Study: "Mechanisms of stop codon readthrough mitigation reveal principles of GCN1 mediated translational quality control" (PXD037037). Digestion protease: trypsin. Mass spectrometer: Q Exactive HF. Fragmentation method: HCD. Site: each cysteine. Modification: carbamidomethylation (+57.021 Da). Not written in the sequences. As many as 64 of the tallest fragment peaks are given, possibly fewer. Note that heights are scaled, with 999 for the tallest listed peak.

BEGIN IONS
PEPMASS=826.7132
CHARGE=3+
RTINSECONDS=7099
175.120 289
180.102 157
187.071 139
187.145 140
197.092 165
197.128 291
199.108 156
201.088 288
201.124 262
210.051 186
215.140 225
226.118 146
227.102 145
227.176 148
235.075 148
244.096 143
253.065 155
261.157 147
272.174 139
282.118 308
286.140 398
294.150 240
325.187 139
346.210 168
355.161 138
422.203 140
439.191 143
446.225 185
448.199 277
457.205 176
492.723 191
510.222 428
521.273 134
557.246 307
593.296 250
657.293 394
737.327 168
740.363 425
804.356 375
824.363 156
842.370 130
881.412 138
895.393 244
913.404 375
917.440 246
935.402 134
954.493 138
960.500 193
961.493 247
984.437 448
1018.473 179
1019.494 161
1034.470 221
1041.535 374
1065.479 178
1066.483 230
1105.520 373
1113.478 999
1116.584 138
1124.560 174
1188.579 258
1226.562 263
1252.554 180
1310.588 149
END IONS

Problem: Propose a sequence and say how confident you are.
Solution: SGHPTSSTSAAEIM(ox)STLFFSEM(ox)K [0.99]

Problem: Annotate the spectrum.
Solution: 294.150: y2+ +M(ox)K, 510.222: y4+ +SE, 657.293: y5+ +F, 804.356: y6+ +F, 917.440: y7+ +L, 1018.473: y8+ +T, 1105.520: y9+ +S, 1252.554: y10+ +M(ox), 282.118: b3+ +SGH, 842.370: b9+, 913.404: b10+ +A, 457.205: b10++, 984.437: b11+ +A, 492.723: b11++, 1113.478: b12+ +E, 557.246: b12++, 1226.562: b13+ +I, 446.225: y4-CH4SO+, 593.296: y5-CH4SO+, 740.363: y6-CH4SO+, 954.493: y8-CH4SO+, 737.327: b8-H2O+, 824.363: b9-H2O+, 895.393: b10-H2O+, 448.199: b10-H2O++, 187.145: int(TL-CO), 197.128: int(TL-H2O), 199.108: int(PT), 201.088: int(AE), 215.140: int(TL), 235.075: int(M(ox)S), 261.157: int(LF), 286.140: int(PTS)

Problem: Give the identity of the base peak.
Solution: Assignment for m/z 1113.478: b12+, i.e. the first 12 residues (SGHPTSSTSAAE), charge 1+.

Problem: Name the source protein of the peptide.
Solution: transketolase (tkt-1, O17759, Caenorhabditis elegans), residues 31 to 53.

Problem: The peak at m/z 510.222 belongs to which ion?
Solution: For m/z 510.222, the assignment is y4+: the last 4 residues (SEMK), charge 1+.